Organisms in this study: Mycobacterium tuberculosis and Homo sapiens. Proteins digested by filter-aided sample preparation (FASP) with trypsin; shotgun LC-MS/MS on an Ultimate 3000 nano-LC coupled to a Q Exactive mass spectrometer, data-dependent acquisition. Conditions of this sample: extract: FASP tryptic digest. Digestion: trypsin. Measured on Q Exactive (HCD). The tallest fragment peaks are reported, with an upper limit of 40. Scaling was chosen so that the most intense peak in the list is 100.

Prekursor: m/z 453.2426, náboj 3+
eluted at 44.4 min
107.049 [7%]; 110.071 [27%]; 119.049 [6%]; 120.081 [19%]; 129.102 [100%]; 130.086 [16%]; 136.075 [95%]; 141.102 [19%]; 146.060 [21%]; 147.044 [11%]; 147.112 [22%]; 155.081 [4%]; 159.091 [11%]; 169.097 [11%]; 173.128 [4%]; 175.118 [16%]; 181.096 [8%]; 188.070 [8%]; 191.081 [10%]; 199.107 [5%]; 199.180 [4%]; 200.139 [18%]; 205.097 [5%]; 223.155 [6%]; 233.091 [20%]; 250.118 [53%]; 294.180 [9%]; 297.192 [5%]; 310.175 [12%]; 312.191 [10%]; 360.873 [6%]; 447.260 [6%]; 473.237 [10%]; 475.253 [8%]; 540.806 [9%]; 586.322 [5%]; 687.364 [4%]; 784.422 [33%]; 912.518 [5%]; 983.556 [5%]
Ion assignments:
147.112: y1 +K
310.175: y2 +Y
473.237: y3 +Y
586.322: y4 +L
687.364: y5 +T
784.422: y6 +P
912.518: y7 +K
983.556: y8 +A
540.806: y9^2+ +P
360.873: y9^3+
129.102: y1-18
130.086: y1-17
250.118: a2
141.102: int. PA-28
169.097: int. PA
181.096: int. PT-18
199.107: int. PT
200.139: int. AK
294.180: int. PTL-18
297.192: int. PAK
312.191: int. PTL
475.253: int. PTLY
136.075: immonium Y
Peptide call: NYPAKPTLYYK, secure, 99%
Chemical formula: C66H96N14O17
Monoisotopic mass: 1356.7078 Da
Error: -1.3 ppm
Intensity explained: 71%
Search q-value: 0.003
Source protein: Beta-2-glycoprotein 1 (APOH, P02749)
Position in protein: 217-227
Order taken from the database: N1-Y2